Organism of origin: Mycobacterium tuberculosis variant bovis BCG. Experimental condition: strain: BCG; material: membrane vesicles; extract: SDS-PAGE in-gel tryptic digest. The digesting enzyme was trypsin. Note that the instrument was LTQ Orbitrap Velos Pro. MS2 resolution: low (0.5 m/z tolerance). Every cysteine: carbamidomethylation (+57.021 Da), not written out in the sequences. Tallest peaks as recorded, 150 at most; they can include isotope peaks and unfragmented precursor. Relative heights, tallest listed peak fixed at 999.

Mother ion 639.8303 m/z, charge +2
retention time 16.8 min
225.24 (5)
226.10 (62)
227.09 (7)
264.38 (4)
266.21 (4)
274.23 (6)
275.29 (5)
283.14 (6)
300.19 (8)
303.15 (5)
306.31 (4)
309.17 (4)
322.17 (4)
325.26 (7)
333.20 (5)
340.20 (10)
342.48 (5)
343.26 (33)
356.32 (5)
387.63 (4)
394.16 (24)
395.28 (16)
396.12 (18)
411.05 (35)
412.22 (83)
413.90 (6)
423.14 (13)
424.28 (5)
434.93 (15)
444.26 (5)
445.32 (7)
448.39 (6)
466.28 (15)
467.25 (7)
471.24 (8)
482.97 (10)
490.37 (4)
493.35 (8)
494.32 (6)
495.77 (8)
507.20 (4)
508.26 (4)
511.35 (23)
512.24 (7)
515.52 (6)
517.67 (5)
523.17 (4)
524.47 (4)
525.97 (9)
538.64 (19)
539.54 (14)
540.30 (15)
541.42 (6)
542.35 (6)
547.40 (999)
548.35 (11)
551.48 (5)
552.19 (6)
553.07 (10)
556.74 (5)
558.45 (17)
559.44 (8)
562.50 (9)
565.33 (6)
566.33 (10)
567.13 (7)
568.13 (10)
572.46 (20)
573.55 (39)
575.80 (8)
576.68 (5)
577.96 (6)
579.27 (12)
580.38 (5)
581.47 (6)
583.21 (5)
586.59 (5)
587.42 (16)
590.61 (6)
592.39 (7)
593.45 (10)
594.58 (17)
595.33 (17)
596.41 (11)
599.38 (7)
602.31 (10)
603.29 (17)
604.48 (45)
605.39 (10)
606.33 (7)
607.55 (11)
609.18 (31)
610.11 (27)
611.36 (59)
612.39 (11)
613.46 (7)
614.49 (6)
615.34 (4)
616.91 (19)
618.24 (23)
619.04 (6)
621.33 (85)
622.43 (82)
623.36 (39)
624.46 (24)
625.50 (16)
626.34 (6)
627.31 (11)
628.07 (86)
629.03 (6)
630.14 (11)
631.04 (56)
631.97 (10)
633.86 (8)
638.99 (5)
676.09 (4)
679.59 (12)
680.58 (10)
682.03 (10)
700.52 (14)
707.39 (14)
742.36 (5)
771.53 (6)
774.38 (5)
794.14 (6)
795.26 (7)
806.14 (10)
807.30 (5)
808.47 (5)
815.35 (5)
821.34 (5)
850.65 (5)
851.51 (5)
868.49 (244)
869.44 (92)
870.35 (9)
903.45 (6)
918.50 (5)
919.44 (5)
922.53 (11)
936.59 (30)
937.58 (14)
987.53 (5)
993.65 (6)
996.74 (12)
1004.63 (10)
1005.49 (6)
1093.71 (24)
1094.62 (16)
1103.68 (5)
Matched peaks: y10++ = 547.40, y8 = 868.49, y8 isotope = 869.44, prec-H2O++ = 631.04, y11++ = 604.48, b4 = 411.05, y3 = 343.26, b9 = 936.59, b4-NH3 = 394.16, y10 = 1093.71, y5 = 572.46, y10 isotope = 1094.62, b9 isotope = 937.58
Best candidate: ANPQPAQTQPAR
Assignment confidence: 0.99
Theoretical neutral mass: 1277.6476 Da
Bonds covered: 5 of 11
Organism: Mycobacterium tuberculosis